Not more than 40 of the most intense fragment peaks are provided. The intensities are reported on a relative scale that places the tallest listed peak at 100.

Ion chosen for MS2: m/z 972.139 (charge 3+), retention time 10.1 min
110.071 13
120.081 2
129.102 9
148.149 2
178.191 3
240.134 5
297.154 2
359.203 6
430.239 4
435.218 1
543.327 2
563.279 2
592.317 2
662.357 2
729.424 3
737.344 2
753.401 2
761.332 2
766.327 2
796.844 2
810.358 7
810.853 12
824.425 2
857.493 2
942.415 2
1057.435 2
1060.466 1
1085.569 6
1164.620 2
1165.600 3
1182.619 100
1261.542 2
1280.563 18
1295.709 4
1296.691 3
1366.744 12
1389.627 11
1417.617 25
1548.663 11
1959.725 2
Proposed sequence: KETGFVESAESDHMAIPGGNQSVLAPSR
How sure: 90%
Elemental formula: C123H196N36O44S
Monoisotopic mass: 2913.3927 Da
Intensity explained: 86%
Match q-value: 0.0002
Neutral mass: 2913.395 Da
Annotated peaks: 110.071 -> immonium H | 120.081 -> immonium F | 240.134 -> b2-H2O | 359.203 -> y3 | 430.239 -> y4 | 543.327 -> y5 | 563.279 -> b5 | 662.357 -> b6 | 729.424 -> y7 | 766.327 -> b14-NH3^2+ | 810.358 -> b15^2+ | 810.853 -> b15^2+ 13C | 857.493 -> y8 | 1085.569 -> y11 | 1164.620 -> y12-H2O | 1165.600 -> y12-NH3 | 1182.619 -> y12 | 1280.563 -> b12 | 1295.709 -> y13 | 1366.744 -> y14 | 1389.627 -> a13 | 1417.617 -> b13 | 1548.663 -> b14

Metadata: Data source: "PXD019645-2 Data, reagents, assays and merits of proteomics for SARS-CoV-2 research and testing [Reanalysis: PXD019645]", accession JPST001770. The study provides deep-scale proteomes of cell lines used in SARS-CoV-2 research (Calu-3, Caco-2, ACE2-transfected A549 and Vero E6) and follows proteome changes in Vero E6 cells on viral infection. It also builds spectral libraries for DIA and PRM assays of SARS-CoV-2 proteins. The proteins underwent trypsin digestion. MS instrument: Orbitrap Fusion Lumos.